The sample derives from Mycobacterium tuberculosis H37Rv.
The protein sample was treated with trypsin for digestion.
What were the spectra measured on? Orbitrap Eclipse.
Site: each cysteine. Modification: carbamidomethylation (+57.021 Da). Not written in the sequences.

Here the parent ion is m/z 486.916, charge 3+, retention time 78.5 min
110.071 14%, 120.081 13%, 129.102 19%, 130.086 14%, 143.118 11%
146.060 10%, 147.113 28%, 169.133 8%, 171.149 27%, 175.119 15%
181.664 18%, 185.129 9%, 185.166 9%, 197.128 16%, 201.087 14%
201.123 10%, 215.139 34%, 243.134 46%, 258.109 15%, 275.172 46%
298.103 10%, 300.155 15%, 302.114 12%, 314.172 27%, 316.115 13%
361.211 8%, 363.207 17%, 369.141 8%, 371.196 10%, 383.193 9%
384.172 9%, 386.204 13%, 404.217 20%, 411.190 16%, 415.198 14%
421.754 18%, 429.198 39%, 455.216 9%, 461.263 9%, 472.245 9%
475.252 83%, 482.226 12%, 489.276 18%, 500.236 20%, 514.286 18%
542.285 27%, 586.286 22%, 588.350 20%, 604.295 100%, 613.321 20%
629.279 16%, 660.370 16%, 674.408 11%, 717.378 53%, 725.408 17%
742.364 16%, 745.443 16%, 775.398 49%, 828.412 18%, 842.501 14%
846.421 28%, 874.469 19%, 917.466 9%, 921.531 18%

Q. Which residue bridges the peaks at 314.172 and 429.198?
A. Difference 115.026, in line with aspartate (D) (residue mass 115.027).

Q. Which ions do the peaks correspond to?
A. 147.11 is y1, 275.17 is y3, 404.22 is y4, 475.25 is y5, 604.30 is y6, 717.38 is y7, 846.42 is y8, 917.47 is y9, 243.13 is b2, 314.17 is b3, 429.20 is b4, 542.29 is b5, 613.32 is b6, 742.36 is b7, 129.10 is y1-H2O, 130.09 is y1-NH3, 201.12 is y2-NH3, 386.20 is y4-H2O, 586.29 is y6-H2O, 828.41 is y8-H2O, 415.20 is y8-NH3++, 411.19 is b4-H2O, 215.14 is a2, 514.29 is a5, 185.13 is int. LA, 201.09 is int. EA, 258.11 is int. AEG, 298.10 is int. EAD-H2O, 300.16 is int. ADL, 316.12 is int. EAD, 371.20 is int. ADLA

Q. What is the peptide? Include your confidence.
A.
* LEADLAELEAEGAK, high, 99%
Looks chimeric with: VVDWLVDK (2+, m/z 487.27): 361.21 is y3, 660.37 is y5, 775.40 is y6, 874.47 is y7